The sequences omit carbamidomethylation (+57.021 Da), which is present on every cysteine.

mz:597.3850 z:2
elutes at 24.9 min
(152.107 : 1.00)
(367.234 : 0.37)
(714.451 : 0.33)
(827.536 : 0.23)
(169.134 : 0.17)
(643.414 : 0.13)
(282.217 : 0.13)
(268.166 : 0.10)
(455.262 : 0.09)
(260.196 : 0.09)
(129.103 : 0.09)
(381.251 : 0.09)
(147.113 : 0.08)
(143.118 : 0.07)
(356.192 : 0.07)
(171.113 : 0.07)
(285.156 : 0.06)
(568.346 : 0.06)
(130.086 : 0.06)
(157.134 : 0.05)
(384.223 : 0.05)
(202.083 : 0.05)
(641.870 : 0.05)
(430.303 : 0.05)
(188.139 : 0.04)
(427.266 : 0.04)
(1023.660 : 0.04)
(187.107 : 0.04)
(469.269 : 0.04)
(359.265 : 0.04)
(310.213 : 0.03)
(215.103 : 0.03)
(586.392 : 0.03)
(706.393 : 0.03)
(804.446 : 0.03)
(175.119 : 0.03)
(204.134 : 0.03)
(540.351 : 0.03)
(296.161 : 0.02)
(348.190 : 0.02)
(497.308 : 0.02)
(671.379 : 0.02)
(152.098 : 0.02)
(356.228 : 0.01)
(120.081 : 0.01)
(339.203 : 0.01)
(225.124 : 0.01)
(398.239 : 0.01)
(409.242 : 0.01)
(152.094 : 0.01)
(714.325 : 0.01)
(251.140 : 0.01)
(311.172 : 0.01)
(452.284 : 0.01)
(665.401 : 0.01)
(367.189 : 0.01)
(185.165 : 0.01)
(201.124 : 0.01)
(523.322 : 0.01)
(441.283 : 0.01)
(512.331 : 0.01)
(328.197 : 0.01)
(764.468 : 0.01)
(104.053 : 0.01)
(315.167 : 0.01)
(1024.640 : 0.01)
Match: VAK(cr)LAGGVAVIK
Chance of being right: 99%
Elemental formula: C56H100N14O14
Calculated mass: 1192.7543 Da
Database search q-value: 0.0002
Species: Escherichia coli
Neutral mass: 1192.755 Da
Matched peaks: {"y1-H2O": 129.103, "y1-NH3": 130.086, "a2": 143.118, "y1": 147.113, "b2": 171.113, "y2": 260.196, "internal AGGV": 285.156, "y3": 359.265, "b3": 367.234, "internal AK(cr)L": 381.251, "y4": 430.303, "internal AK(cr)LA": 452.284, "y10++": 512.331, "y6": 586.392, "y7": 643.414, "b7": 665.401, "y8": 714.451, "b8": 764.468, "y9": 827.536, "y10": 1023.660}

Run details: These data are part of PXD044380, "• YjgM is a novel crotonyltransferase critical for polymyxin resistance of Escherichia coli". The sample was taken from Escherichia coli. Sample details: material: whole-cell protein; genotype: wild type; extract: crotonyl-lysine peptide enrichment. Protein cleavage by trypsin. Precursors were fragmented using HCD; instrument: Q Exactive.